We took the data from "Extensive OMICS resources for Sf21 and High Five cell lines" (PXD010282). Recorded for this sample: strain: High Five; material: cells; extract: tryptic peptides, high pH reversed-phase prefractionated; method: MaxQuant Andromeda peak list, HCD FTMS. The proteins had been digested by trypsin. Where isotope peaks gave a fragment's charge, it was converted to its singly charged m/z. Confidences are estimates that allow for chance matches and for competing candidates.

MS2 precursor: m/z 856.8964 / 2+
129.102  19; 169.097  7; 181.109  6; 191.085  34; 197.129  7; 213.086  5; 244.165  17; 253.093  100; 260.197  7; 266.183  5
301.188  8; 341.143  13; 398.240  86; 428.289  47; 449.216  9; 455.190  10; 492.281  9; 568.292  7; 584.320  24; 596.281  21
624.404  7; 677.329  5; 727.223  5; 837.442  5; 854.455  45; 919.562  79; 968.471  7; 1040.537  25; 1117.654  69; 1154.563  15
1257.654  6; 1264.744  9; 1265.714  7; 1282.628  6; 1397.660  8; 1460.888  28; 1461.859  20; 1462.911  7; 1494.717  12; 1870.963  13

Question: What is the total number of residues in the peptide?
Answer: Peptide length = 15 residues.

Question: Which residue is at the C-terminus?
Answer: The residue is lysine (K).

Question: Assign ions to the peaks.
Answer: 129.102 -> y1-H2O; 191.085 -> a2; 244.165 -> y2; 301.188 -> y3; 341.143 -> internal PDQ; 398.240 -> y4; 455.190 -> internal PDQN; 584.320 -> y5; 854.455 -> y8; 1040.537 -> y9; 1154.563 -> y10; 1282.628 -> y11; 1397.660 -> y12; 1494.717 -> y13

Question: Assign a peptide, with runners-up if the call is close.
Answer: M(+15.99)APDQNWGNVWPGPK
Match confidence: very high, 99%

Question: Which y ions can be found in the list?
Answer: y2, y3, y4, y5, y8, y9, y10, y11, y12 and y13.

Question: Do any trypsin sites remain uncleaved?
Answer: Zero.